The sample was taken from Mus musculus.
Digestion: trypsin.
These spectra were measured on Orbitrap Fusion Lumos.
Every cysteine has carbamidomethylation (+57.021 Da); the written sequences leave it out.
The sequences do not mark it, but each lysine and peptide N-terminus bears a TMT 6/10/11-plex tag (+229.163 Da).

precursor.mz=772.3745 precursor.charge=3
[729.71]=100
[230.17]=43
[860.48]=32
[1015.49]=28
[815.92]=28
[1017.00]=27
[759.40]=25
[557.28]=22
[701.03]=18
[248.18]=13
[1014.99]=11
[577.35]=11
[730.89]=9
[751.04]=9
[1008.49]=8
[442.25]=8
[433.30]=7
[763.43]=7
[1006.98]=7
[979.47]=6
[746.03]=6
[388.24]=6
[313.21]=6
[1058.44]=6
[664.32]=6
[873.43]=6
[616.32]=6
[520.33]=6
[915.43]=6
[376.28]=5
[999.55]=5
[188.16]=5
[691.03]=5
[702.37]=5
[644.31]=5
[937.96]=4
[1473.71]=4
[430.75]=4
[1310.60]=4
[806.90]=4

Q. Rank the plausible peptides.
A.
- M[+15.9949]EDSM[+15.9949]GGCGIRPWGSGK (99%)

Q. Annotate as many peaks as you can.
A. 230.17 (tag ion), 376.28 (y1), 430.75 (y6++), 433.30 (y2), 442.25 (b2-CH4SO), 520.33 (y3), 557.28 (b3-CH4SO), 577.35 (y4), 644.31 (b4-CH4SO), 702.37 (y11++), 730.89 (y12++), 751.04 (precursor-CH4SO+++), 763.43 (y5), 860.48 (y6), 999.55 (y7-NH3)

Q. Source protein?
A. Intracellular hyaluronan-binding protein 4 (Habp4, Q9JKS5), residues 227 to 243.